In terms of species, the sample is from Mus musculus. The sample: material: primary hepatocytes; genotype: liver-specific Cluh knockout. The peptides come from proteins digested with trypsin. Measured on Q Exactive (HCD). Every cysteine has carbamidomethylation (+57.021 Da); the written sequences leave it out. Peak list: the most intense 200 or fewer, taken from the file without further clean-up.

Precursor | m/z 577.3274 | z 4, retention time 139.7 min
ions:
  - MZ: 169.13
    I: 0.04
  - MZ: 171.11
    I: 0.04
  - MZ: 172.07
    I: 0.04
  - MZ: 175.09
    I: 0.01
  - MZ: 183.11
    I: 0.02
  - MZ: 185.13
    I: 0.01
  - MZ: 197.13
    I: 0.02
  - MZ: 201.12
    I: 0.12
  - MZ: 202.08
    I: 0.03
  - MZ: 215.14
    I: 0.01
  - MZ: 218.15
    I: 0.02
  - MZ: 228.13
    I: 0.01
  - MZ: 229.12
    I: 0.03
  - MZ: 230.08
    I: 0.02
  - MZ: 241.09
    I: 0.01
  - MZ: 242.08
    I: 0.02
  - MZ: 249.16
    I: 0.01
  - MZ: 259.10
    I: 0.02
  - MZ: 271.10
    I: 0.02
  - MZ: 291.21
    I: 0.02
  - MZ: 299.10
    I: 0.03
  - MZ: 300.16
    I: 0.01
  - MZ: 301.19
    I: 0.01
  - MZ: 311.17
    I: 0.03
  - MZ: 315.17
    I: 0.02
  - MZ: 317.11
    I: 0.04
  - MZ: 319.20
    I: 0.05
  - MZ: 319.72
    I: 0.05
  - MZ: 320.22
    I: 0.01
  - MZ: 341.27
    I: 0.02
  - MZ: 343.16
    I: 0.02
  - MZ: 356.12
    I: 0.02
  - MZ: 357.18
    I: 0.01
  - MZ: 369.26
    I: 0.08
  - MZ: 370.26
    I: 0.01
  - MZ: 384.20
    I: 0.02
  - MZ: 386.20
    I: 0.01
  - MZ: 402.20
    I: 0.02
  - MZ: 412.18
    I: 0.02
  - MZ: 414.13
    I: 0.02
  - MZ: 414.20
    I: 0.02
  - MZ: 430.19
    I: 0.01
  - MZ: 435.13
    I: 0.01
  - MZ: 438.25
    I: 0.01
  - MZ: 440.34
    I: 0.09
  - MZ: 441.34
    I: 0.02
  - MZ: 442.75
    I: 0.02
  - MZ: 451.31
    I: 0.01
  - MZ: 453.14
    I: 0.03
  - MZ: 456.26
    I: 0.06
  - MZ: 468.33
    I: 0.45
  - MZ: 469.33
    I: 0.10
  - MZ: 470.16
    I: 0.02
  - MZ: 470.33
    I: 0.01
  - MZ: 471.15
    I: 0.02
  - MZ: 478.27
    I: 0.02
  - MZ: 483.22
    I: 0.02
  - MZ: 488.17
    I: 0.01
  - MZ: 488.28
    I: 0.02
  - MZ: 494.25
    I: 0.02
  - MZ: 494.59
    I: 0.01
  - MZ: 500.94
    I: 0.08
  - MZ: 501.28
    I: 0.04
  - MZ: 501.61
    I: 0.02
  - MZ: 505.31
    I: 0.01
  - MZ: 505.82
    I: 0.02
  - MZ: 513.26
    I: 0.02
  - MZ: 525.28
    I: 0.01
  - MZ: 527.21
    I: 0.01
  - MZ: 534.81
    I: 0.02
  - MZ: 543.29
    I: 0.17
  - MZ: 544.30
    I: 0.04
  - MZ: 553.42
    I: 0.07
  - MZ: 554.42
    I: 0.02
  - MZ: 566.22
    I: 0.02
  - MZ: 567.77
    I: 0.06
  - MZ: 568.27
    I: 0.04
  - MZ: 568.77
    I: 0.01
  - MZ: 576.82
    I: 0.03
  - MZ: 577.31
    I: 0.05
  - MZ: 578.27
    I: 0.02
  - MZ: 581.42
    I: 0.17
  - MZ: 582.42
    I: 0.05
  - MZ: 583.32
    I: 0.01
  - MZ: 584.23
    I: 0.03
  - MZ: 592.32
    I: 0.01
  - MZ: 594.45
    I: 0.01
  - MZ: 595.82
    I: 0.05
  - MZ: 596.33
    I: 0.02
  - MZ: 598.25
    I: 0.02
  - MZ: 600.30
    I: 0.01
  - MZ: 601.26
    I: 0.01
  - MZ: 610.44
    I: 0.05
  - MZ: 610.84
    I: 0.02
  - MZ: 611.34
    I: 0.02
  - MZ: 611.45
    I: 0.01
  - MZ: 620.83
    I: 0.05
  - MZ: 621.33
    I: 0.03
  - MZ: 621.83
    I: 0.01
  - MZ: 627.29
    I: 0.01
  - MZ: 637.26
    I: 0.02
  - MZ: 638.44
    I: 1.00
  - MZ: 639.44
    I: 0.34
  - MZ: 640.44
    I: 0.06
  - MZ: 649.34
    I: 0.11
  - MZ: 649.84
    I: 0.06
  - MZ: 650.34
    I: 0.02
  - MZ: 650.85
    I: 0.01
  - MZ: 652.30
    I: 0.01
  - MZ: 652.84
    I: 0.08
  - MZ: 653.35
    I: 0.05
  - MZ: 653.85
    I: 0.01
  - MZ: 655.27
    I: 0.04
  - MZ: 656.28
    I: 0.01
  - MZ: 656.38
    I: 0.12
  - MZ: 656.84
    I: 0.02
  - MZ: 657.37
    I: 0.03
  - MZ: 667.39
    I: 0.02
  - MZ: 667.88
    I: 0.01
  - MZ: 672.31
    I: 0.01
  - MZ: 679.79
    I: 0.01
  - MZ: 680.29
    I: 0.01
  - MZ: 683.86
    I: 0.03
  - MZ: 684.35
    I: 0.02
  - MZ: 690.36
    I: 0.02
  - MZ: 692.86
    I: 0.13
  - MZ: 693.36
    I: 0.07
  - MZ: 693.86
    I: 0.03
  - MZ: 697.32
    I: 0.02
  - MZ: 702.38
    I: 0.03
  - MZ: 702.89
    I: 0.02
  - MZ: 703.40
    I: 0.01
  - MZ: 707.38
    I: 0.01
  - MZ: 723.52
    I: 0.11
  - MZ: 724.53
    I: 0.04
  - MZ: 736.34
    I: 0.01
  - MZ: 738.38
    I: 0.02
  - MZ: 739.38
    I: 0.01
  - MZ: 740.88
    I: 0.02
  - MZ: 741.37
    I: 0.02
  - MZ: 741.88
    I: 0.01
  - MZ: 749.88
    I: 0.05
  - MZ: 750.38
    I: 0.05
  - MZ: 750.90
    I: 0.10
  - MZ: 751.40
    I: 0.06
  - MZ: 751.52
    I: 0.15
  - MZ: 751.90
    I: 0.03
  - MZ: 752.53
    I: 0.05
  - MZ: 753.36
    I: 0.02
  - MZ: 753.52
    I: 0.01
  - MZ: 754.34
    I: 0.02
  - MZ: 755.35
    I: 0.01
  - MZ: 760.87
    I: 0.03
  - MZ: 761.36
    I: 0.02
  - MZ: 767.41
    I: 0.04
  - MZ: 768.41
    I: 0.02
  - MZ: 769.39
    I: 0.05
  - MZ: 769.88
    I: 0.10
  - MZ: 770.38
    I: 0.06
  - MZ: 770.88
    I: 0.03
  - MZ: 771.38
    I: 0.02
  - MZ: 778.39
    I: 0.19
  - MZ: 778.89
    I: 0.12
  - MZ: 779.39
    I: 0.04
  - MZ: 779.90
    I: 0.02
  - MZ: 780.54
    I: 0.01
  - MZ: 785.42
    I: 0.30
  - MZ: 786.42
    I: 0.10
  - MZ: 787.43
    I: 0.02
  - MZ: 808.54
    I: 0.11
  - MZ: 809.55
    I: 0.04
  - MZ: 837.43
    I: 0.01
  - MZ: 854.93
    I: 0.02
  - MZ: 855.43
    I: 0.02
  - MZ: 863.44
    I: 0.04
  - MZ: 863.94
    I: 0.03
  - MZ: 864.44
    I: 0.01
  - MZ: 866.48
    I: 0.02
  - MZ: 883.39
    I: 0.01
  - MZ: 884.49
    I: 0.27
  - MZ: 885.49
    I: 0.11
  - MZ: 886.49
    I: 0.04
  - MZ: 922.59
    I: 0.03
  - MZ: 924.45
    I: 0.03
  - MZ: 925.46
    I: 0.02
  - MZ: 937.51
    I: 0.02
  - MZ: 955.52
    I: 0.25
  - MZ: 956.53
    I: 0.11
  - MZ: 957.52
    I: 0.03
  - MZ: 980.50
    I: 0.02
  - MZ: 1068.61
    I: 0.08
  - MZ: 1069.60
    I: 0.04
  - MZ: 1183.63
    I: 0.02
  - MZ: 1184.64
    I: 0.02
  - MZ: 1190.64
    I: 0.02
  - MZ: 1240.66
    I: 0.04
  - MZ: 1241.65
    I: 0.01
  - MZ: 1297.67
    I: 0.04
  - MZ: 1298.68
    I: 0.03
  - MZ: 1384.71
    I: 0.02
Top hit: RVIVIGIGNSGGDLAVEISHTAK 0.99
PTMs: none
Monoisotopic mass: 2305.2754 Da
Error: +2.2 ppm
Share of listed intensity explained: 78%
Cleavages seen: 19 of 22
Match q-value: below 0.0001
Protein match: Flavin-containing monooxygenase 5 (Fmo5, P97872)
Protein positions: 187-209
Observed mass: 2305.280 Da
Ion assignments: y2 = 218.15 | y3 = 319.20 | y4 = 456.26 | y5 = 543.29 | y6 = 656.38 | y7 = 785.42 | y8 = 884.49 | y8++ = 442.75 | y9 = 955.52 | y9++ = 478.27 | y10 = 1068.61 | y10++ = 534.81 | y11 = 1183.63 | y11++ = 592.32 | y12 = 1240.66 | y12++ = 620.83 | y13 = 1297.67 | y13++ = 649.34 | y14 = 1384.71 | y14++ = 692.86 | y15++ = 749.88 | y16++ = 778.39 | y18++ = 863.44 | b3 = 369.26 | b4 = 468.33 | b5 = 581.42 | b5++ = 291.21 | b6 = 638.44 | b6++ = 319.72 | b7 = 751.52 | b8 = 808.54 | b9 = 922.59 | b10++ = 505.31 | y2-NH3 = 201.12 | y3-H2O = 301.19 | y4-H2O = 438.25 | y5-H2O = 525.28 | y7-H2O = 767.41 | y7-H2O++ = 384.20 | y8-H2O = 866.48 | y9-H2O = 937.51 | y11-H2O++ = 583.32 | y14-H2O++ = 683.86 | y15-H2O++ = 740.88 | y15-NH3++ = 741.37 | y16-H2O++ = 769.39 | y16-NH3++ = 769.88 | y18-NH3++ = 854.93 | b4-NH3 = 451.31 | b13-H2O++ = 610.84 | b14-H2O++ = 667.39 | b15-NH3++ = 703.40 | a3 = 341.27 | a4 = 440.34 | a5 = 553.42 | a6 = 610.44 | a7 = 723.52 | a8 = 780.54 | int(IG) = 171.11 | int(GN) = 172.07 | int(LA) = 185.13 | int(NS) = 202.08 | int(GIG) = 228.13 | int(DL) = 229.12 | int(GGD) = 230.08 | int(GNS-H2O) = 241.09 | int(GNS) = 259.10 | int(DLA) = 300.16 | int(SGGD) = 317.11 | int(GGDL) = 343.16 | int(GDLA) = 357.18 | b6++ iso1 = 320.22 | b3 iso1 = 370.26 | a4 iso1 = 441.34 | b4 iso1 = 469.33 | b4 iso2 = 470.33 | b10++ iso1 = 505.82 | y5 iso1 = 544.30 | a5 iso1 = 554.42 | b5 iso1 = 582.42 | a6 iso1 = 611.45 | y12++ iso1 = 621.33 | y12++ iso2 = 621.83 | b6 iso1 = 639.44 | b6 iso2 = 640.44 | y13++ iso1 = 649.84 | b14-H2O++ iso1 = 667.88 | y14-H2O++ iso1 = 684.35 | y14++ iso1 = 693.36 | y14++ iso2 = 693.86 | a7 iso1 = 724.53 | y15++ iso1 = 750.38 | b7 iso1 = 752.53 | b7 iso2 = 753.52 | y7-H2O iso1 = 768.41 | y16-NH3++ iso1 = 770.38 | y16-NH3++ iso2 = 770.88 | y16++ iso1 = 778.89 | y16++ iso2 = 779.39 | y16++ iso3 = 779.90 | y7 iso1 = 786.42 | y7 iso2 = 787.43 | b8 iso1 = 809.55 | y18-NH3++ iso1 = 855.43 | y18++ iso1 = 863.94 | y18++ iso2 = 864.44 | y8 iso1 = 885.49 | y8 iso2 = 886.49 | y9 iso1 = 956.53 | y9 iso2 = 957.52 | y10 iso1 = 1069.60 | y11 iso1 = 1184.64